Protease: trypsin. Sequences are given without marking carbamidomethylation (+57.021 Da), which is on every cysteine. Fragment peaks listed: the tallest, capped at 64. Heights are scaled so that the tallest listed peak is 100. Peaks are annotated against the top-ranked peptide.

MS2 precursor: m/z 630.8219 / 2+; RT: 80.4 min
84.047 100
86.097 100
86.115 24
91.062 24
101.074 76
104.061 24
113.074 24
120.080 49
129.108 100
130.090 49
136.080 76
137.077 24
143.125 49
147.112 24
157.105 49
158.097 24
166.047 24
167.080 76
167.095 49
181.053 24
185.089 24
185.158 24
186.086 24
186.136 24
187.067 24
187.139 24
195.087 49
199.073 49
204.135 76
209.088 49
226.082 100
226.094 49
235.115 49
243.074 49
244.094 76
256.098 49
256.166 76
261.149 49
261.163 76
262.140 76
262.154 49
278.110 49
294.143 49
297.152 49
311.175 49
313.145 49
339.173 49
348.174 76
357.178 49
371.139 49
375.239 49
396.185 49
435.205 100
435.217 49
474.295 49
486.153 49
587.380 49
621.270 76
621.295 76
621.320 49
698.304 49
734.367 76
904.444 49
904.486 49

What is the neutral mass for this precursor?
Mass (neutral) 1259.629 Da, computed as (m/z − 1.00728) × 2.

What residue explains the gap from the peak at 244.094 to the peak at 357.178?
gap=113.084; residue=leucine or isoleucine (L/I); residue mass=113.084

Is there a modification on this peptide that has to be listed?
No modification to report.

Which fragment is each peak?
147.112 = y1, 204.135 = y2, 348.174 = y4, 435.217 = y5, 621.295 = y7, 734.367 = y8, 904.486 = y10, 244.094 = b2, 357.178 = b3, 130.090 = y1-NH3, 226.082 = b2-H2O, 339.173 = b3-H2O, 396.185 = b4-H2O, 84.047 = immonium E-H2O, 86.097 = immonium L/I

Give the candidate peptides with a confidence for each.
{"ENIGIIGESGSGK": "high, 99%"}

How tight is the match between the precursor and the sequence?
The theoretical value, m/z 630.8251, yields a relative error of -5.2 ppm.

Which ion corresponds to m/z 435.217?
Ion y5 is the peak at m/z 435.217: the last 5 residues (SGSGK), charge 1+.